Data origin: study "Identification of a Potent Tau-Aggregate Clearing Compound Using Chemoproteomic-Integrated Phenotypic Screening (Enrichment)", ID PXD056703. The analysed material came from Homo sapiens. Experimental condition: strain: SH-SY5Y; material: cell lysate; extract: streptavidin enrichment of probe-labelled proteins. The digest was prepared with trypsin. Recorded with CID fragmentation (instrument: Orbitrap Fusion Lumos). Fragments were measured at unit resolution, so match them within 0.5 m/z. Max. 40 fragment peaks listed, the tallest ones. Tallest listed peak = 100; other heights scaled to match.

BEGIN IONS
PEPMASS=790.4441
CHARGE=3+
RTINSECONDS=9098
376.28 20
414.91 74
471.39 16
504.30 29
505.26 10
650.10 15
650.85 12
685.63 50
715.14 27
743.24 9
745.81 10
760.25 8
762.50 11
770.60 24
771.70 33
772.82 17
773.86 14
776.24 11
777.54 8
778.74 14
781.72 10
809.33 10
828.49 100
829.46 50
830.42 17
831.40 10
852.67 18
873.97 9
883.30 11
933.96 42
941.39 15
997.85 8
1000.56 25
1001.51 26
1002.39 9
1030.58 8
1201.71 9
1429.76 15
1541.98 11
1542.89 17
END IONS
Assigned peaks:
ion	m/z
y1	376.28
y2	504.30
y5	828.49
y5 2+	414.91
y6 2+	471.39
y9 2+	650.10
y10 2+	685.63
y12 2+	770.60
b9	1000.56
b13 2+	715.14
b14 2+	771.70
b17 2+	933.96
b18 2+	997.85
b14-H2O 2+	762.50
y2 isotope	505.26
y5 isotope	829.46
Leading candidate: EIVDPLYGIAEVEIPNIQK[+229.1629] [very likely]
Modifications: a TMT 6/10/11-plex tag on K19; Molecular formula: C106[13C]4H178N23[15N]O33; Mass error: +0.5 ppm; Matched intensity: 64%; Bond coverage: 7 of 18; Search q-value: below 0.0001; From protein: Rho GTPase-activating protein 17 (ARHGAP17, Q68EM7); Order not shown by the fragments: E1-Y7, G8-I9, E11-E13, P15-I17